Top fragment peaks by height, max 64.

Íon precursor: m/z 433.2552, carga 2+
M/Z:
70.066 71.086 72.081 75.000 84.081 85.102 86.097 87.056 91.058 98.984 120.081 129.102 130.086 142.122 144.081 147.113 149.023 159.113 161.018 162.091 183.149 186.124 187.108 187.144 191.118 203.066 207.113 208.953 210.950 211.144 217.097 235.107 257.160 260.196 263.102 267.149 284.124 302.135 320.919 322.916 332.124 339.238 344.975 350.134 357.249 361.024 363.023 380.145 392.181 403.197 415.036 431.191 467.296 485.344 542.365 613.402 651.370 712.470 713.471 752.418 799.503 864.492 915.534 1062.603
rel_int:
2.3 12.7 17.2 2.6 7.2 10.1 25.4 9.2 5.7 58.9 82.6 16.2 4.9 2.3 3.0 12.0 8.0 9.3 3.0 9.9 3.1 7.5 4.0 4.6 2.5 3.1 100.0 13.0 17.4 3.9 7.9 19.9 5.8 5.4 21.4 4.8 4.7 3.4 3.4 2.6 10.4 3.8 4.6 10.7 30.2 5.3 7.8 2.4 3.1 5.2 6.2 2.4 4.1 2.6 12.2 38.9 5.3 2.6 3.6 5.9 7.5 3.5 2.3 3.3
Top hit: LTYDLIK
How sure: fairly confident, 90%
Alternatives: -
Formula: C41H68N8O12
Calculated monoisotopic mass: 864.4957 Da
Precursor mass error: +0.2 ppm
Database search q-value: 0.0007
Protein match: Uncharacterized protein (NVIE_000850, A0A060HF76)
Protein positions: 74-80
Species: Nitrososphaera viennensis
Peak annotations:
84.08 → Imm-K-NH3
86.10 → Imm-L/I
129.10 → y1-H2O
130.09 → y1-NH3
147.11 → y1
187.14 → a2
260.20 → y2
651.37 → y5
752.42 → y6

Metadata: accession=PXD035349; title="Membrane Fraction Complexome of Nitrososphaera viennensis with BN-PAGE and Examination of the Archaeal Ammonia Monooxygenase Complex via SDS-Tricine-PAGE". Derived from Nitrososphaera viennensis EN76. The sample: strain: EN76; material: membrane fraction; medium: freshwater medium with ammonium chloride and pyruvate; setting: continuous bioreactor culture; extract: n-dodecyl-beta-D-maltoside solubilised membrane proteins, gel bands. Digestion enzyme: trypsin. Acquisition instrument: Q Exactive HF. These are deconvoluted peaks, so an ion of higher charge, the precursor included, can appear at its 1+ m/z.